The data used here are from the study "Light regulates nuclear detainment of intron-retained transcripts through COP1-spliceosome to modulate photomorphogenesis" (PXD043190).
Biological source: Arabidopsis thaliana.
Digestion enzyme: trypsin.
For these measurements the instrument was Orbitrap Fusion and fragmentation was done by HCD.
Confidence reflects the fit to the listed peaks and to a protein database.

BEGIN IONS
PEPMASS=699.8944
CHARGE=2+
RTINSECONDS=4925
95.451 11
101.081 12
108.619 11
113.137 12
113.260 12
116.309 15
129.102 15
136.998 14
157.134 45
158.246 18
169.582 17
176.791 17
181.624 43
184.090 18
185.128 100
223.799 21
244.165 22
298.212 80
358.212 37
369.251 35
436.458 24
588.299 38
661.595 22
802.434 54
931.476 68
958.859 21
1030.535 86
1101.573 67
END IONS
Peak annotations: [(244.165, "y2 +PK"), (358.212, "y3 +N"), (588.299, "y5 +TE"), (802.434, "y7 +TL"), (931.476, "y8 +E"), (1030.535, "y9 +V"), (1101.573, "y10 +A"), (185.128, "b2 +AL"), (298.212, "b3 +L"), (369.251, "b4 +A"), (129.102, "y1-18"), (157.134, "a2")]
Top candidate: ALLAVETLTENPK
Confidence in the match: 99%
Next best: n/a
Mods: none; Molecular formula: C62H107N15O21; Monoisotopic mass: 1397.7766 Da; Mass error: -1.7 ppm; Backbone bonds with an ion: 8 of 12; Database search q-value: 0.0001; Observed mass: 1397.774 Da; Peptide ends: one end was not made by the enzyme; Order not fixed by the main ion series: A1-L2, T7-L8, T9-E10, P12-K13